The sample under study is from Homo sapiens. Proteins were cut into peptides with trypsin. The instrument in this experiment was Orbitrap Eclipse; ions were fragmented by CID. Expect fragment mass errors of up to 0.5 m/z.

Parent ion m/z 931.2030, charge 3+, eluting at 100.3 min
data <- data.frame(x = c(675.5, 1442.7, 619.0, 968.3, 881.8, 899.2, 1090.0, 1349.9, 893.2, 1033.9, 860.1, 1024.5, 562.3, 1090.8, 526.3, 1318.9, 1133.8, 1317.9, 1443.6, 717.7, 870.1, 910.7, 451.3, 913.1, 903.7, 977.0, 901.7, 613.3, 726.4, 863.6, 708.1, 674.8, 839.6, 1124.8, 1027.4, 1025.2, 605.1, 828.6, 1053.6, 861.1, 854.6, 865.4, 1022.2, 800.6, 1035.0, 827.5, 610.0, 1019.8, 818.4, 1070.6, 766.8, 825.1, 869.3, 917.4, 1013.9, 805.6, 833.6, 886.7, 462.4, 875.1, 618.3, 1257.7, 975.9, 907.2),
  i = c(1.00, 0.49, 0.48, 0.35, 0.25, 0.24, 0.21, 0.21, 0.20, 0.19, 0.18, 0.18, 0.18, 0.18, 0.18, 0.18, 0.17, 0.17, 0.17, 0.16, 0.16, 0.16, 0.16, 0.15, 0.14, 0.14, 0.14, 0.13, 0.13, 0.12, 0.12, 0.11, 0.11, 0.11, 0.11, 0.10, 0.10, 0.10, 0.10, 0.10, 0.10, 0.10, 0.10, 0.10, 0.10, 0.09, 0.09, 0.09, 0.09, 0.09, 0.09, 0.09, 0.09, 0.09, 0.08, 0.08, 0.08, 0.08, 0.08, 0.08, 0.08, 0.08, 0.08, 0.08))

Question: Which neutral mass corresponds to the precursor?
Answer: Applying (m/z − 1.00728) × 3 yields 2790.587 Da.

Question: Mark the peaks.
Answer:
- 675.5: b7++
- 1442.7: y12+
- 619.0: b6++
- 968.3: b12-H2O++
- 1090.0: b14++
- 1349.9: b7+
- 1033.9: b13++
- 562.3: b5++
- 526.3: y4+
- 1318.9: b18++
- 1133.8: b15++
- 1443.6: y12+ iso1
- 870.1: b10++
- 977.0: b12++
- 613.3: y5+
- 726.4: y6+
- 839.6: y7+
- 1124.8: b15-H2O++
- 1053.6: y9+
- 805.6: b9++
- 462.4: b3++

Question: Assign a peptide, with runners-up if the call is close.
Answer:
* [TMTpro]-K[TMTpro]GELSIIPYEITLLSPC[Carbamidomethyl]LH (0.99)

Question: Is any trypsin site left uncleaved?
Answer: Total missed: 1 (after K1).

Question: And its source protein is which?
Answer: Lysine--tRNA ligase (KARS1, Q15046), residues 193 to 211.